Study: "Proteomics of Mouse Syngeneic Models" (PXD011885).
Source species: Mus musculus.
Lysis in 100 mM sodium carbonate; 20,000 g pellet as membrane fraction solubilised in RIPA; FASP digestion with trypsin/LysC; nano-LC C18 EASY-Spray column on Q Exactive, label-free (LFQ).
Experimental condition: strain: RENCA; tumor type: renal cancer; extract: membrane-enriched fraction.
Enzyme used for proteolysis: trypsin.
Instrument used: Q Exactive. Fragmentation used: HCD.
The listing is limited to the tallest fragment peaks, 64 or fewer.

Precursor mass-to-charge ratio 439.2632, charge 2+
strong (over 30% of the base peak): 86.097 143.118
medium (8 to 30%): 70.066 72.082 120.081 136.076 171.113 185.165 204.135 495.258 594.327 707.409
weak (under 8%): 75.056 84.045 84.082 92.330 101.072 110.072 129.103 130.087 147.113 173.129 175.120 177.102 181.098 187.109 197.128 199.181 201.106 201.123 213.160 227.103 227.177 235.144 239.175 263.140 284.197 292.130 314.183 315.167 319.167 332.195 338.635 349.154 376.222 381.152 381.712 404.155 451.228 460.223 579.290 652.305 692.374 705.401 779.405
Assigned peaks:
ion	m/z
y1	147.11
y2	204.14
y5	594.33
y6	707.41
b2	171.11
b3	284.20
y1-H2O	129.10
y1-NH3	130.09
y2-NH3	187.11
a2	143.12
imm(K-NH3)	84.08
imm(L/I)	86.10
imm(F)	120.08
Sequence: LGLKFDGK [98%]
Modified residues: none
Monoisotopic mass: 876.5069 Da
Mass error: +5.6 ppm
Matched intensity: 58%
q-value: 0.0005
Protein: Ubiquitin thioesterase otulin (Otulin, Q3UCV8)
Organism: Mus musculus
Neutral mass: 876.512 Da
Order not fixed by the main ion series: L1-G2, K4-D6
Probable second peptide in the scan: VSIQFER, charge 2, m/z 439.74; its peaks: y1 175.12, y3 451.23, y4 579.29, y5 692.37, y6 779.41